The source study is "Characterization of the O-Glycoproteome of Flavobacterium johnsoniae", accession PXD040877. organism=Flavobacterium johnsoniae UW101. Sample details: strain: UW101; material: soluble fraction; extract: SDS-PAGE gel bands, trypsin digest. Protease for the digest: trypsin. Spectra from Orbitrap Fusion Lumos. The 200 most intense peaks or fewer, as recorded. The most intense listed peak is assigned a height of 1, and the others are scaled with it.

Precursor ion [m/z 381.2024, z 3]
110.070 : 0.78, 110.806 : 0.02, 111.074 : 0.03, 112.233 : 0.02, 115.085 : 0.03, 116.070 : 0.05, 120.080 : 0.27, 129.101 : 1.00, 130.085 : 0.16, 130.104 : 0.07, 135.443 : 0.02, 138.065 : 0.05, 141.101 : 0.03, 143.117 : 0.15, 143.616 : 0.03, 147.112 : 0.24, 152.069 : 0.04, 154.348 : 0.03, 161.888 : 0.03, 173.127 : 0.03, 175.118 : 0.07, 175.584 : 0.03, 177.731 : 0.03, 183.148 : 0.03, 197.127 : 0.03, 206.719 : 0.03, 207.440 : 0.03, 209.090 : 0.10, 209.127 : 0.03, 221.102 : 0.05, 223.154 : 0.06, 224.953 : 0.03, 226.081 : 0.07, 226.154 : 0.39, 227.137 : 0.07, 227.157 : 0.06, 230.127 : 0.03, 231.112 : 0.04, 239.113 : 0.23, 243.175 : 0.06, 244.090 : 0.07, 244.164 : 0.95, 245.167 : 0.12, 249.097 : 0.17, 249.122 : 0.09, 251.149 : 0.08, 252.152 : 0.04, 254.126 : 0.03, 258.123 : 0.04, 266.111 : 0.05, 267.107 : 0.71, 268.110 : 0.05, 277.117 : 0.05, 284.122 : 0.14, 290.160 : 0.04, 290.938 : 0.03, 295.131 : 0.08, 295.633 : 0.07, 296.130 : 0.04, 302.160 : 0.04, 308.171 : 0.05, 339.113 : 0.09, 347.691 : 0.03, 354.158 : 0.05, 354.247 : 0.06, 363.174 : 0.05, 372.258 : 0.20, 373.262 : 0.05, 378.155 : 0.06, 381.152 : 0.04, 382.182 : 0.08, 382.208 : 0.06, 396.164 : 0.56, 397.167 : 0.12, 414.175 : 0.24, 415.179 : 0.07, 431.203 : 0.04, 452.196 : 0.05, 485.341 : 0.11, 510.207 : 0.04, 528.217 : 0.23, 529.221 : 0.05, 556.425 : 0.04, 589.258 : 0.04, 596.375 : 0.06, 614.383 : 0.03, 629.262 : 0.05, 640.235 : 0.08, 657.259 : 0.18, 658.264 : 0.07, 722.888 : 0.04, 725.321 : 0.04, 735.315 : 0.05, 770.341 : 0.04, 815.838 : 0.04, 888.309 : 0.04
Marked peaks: 147.112 y1 +K, 244.164 y2 +P, 372.258 y3 +K, 485.341 y4 +L, 243.175 y4²⁺, 614.383 y5 +E, 267.107 b2 +HE, 414.175 b3 +F, 528.217 b4 +N, 657.259 b5 +E, 770.341 b6 +L, 129.101 y1-H2O, 130.085 y1-NH3, 226.154 y2-H2O, 227.137 y2-NH3, 354.247 y3-H2O, 596.375 y5-H2O, 249.097 b2-H2O, 396.164 b3-H2O, 510.207 b4-H2O, 640.235 b5-NH3, 239.113 a2, 629.262 a5, 226.081 int. NE-H2O, 244.090 int. NE, 249.122 int. EF-CO, 277.117 int. EF, 110.070 imm H, 120.080 imm F, 111.074 imm H 13C, 130.104 y1-H2O 13C, 227.157 y2-H2O 13C, 245.167 y2 13C, 268.110 b2 13C, 373.262 y3 13C, 397.167 b3-H2O 13C, 415.179 b3 13C, 529.221 b4 13C, 658.264 b5 13C
Proposed sequence: HEFNELKPK
How sure: 99%
Alternatives: none
Chemical formula: C52H80N14O15; Monoisotopic mass: 1140.5928 Da; Explained intensity: 75%; Backbone bonds with an ion: 7 of 8; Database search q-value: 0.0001; Source protein: Protein translocase subunit SecA (secA, A5F9W6); Residues: 326-334; Taxon: Flavobacterium johnsoniae; Measured neutral mass: 1140.585 Da; Order not fixed by the main ion series: H1-E2